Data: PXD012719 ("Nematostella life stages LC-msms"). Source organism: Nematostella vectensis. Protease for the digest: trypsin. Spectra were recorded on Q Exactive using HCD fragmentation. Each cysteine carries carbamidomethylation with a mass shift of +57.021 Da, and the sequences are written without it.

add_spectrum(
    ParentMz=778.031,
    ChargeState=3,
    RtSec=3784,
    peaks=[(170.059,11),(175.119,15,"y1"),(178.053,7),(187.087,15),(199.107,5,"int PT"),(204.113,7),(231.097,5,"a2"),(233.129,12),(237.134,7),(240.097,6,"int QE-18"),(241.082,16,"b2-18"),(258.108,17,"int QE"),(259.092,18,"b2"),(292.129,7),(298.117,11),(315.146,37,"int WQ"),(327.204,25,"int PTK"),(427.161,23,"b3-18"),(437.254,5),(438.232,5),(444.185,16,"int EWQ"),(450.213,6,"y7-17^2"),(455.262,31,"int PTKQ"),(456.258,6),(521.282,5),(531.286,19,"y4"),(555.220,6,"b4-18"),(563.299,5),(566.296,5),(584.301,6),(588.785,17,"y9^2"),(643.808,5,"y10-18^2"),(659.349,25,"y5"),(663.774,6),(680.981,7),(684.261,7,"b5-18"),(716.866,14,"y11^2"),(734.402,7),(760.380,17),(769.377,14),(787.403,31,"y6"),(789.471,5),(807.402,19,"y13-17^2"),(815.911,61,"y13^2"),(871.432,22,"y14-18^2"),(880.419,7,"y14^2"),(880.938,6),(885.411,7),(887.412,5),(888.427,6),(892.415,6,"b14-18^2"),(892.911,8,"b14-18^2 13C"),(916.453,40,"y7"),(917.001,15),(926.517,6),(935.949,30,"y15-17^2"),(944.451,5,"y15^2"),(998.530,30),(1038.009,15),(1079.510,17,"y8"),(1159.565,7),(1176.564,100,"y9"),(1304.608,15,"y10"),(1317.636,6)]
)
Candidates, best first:
#1 EEWQEPTKQPYEQQENLR (confident, 99%)
Mods: none
Share of listed intensity explained: 71%
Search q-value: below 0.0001
Source protein: RRM domain-containing protein (NEMVEDRAFT_v1g113484, A7SCN6)
Protein positions: 111-128
Organism: Nematostella vectensis
Precursor neutral mass: 2331.071 Da
Order not fixed by the main ion series: P6-T7, E15-L17